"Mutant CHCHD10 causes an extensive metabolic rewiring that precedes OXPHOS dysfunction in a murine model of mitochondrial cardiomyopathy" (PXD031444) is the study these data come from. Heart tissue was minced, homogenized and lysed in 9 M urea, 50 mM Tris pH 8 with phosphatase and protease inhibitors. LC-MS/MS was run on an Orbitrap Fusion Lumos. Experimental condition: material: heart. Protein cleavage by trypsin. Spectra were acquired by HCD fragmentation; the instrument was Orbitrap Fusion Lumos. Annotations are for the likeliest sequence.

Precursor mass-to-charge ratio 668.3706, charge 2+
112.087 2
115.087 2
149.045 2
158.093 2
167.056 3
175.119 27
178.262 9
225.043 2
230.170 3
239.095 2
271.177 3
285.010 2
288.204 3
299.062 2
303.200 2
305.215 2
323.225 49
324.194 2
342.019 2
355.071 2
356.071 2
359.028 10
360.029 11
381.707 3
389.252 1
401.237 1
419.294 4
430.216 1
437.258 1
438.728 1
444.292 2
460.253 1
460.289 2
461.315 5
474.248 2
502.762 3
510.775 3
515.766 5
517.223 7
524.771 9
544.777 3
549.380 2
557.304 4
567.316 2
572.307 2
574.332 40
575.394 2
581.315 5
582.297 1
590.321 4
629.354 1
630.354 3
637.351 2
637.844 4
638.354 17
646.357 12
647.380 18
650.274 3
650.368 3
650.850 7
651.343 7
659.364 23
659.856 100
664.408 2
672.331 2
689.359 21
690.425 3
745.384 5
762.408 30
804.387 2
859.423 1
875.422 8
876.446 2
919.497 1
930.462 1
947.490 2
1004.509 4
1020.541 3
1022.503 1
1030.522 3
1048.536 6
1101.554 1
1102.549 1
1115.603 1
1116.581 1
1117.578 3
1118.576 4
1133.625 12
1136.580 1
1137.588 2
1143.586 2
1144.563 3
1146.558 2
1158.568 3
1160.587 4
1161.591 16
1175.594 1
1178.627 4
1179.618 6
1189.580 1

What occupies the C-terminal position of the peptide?
R (arginine).

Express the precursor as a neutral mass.
(m/z − 1.00728) × 2 = 1334.727 Da.

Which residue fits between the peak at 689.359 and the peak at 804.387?
Between the peaks lies a gap of 115.028, matching aspartate (D), for which the residue mass is 115.027.

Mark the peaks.
112.087 Imm-R-NH3 | 158.093 y1-NH3 | 175.119 y1 | 271.177 y2-NH3 | 288.204 y2 | 305.215 tag ion | 381.707 b4++ | 389.252 y3 | 430.216 b5-NH3++ | 438.728 b5++ | 460.289 y4 | 461.315 b1 | 474.248 b6++ | 515.766 b7-H2O++ | 524.771 b7++ | 557.304 y5-NH3 | 572.307 b8-H2O++ | 574.332 y5 | 581.315 b8++ | 630.354 b3-NH3 | 647.380 b3 | 659.364 prec-H2O++ | 659.856 prec-NH3++ | 672.331 y6-NH3 | 689.359 y6 | 745.384 b4-NH3 | 762.408 b4 | 804.387 y7 | 859.423 b5-NH3 | 875.422 y8 | 876.446 b5 | 919.497 a6 | 930.462 b6-NH3 | 947.490 b6 | 1020.541 a7 | 1030.522 b7-H2O | 1048.536 b7

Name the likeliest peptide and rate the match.
[TMTpro]-RADDNATIR
Assignment confidence: confident, 99%

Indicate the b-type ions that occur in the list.
b1, b3, b4, b5, b6, b7 and b8.

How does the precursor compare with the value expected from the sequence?
Taking 668.3686 as the calculated m/z, the error equals +2.9 ppm.